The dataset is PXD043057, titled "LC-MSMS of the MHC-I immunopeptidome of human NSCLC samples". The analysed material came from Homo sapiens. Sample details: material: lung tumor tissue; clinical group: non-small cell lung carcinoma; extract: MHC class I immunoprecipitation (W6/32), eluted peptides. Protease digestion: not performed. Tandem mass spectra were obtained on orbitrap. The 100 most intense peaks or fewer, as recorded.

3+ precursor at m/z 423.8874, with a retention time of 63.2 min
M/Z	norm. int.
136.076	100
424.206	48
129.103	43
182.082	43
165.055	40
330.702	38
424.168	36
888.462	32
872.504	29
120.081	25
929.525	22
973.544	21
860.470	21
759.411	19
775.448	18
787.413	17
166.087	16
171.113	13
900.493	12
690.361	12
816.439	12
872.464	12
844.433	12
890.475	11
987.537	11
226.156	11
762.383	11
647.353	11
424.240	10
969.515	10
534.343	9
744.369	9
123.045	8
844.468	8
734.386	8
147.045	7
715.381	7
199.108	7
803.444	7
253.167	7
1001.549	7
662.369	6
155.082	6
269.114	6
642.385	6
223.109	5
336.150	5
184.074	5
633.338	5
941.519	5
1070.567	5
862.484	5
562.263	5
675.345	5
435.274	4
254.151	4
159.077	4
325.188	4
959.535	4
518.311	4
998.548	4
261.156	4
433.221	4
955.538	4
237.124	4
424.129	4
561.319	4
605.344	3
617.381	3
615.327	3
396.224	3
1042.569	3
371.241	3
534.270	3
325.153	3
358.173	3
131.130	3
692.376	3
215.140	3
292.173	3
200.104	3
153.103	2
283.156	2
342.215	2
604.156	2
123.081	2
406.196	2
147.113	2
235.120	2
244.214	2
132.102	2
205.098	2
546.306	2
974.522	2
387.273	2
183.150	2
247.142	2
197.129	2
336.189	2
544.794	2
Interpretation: TPKEFREISY
Probability: 0.99
Modified residues: none
Calculated mass: 1268.6401 Da
Share of listed intensity explained: 33%
Bond coverage: 5 of 9
Taxon: Homo sapiens
Measured neutral mass: 1268.640 Da
Order taken from the database: T1-P2, K3-R6
Peaks accounted for: 120.081 imm. F, 136.076 imm. Y, 171.113 a2, 182.082 y1, 199.108 b2, 269.114 y2, 433.221 int EFR, 544.794 b9²⁺, 546.306 int FREI, 561.319 int KEFR, 562.263 int EFRE, 759.411 b6, 787.413 int PKEFRE, 860.470 a7, 888.462 b7, 973.544 a8, 1001.549 b8, 1070.567 b9-H2O